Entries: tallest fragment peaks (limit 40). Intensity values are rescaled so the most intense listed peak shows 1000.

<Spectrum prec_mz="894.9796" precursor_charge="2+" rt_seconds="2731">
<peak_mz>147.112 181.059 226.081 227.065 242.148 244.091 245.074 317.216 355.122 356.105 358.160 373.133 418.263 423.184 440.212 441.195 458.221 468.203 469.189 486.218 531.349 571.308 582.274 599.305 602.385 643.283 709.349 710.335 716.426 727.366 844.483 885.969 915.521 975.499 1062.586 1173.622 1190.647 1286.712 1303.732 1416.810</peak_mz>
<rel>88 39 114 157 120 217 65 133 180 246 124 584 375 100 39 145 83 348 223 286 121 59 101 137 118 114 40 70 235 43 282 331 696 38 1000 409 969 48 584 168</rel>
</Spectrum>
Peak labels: 147.112 y1, 317.216 y3, 418.263 y4, 531.349 y5, 602.385 y6, 716.426 y7, 844.483 y8, 915.521 y9, 1062.586 y10, 1190.647 y11, 1303.732 y12, 1416.810 y13, 244.091 b2, 373.133 b3, 486.218 b4, 599.305 b5, 1173.622 y11-NH3, 1286.712 y12-NH3, 226.081 b2-H2O, 227.065 b2-NH3, 355.122 b3-H2O, 356.105 b3-NH3, 468.203 b4-H2O, 469.189 b4-NH3, 582.274 b5-NH3, 709.349 b6-H2O, 710.335 b6-NH3, 458.221 a4, 571.308 a5, 885.969 p-H2O++, 242.148 int(LQ), 245.074 int(DE), 358.160 int(DEL)
Interpretation: QDELLQFAQNAITGLK
Confidence: 99%
Formula: C79H129N21O26 | Matched intensity: 94% | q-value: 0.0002 | Stretches of unproven order: Q1-D2, G14-L15

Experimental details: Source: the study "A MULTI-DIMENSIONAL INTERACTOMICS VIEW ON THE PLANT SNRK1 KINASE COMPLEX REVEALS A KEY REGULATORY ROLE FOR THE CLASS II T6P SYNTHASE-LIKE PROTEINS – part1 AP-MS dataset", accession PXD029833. The sample comes from Arabidopsis thaliana. Peptides were generated by digestion with trypsin.